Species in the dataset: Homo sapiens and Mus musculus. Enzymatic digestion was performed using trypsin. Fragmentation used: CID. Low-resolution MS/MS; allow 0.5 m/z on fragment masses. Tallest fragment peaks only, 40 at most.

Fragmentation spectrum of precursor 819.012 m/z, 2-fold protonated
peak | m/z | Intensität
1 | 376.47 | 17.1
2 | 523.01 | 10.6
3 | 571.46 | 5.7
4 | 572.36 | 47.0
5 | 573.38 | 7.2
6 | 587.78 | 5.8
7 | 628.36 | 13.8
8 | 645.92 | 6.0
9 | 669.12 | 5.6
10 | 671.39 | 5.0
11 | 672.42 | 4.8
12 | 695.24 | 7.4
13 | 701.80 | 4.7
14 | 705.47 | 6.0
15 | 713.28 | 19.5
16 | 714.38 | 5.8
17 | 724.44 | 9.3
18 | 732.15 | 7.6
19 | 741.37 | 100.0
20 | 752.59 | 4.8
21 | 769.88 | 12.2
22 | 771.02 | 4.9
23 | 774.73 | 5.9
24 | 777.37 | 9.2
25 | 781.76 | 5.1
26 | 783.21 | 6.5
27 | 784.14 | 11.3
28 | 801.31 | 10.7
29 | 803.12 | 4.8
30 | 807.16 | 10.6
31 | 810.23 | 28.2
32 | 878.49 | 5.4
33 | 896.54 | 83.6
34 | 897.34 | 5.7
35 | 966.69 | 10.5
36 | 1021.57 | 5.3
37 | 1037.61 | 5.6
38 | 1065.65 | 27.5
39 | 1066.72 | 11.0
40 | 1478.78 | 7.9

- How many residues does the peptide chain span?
  A total of 11 residues.

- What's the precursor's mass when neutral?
  Multiplying (m/z − 1.00728) by 2 gives a neutral mass of 1636.009 Da.

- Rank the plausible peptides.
  (tmt)-LNNGIPQVPVK(tmt)
Posterior probability: 0.99

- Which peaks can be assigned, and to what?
  b5 at 741.37; y6 at 896.54; y3 at 572.36; parent-H2O++ at 810.23; b8 at 1065.65; y1 at 376.47; b4 at 628.36; y8 at 1066.72; b7 at 966.69; b5-NH3 at 724.44; y3 iso1 at 573.38; b3 at 571.46; a8 at 1037.61; y6-H2O at 878.49; y4 at 671.39

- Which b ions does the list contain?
  b3, b4, b5, b7 and b8.

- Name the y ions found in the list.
  y1, y3, y4, y6 and y8.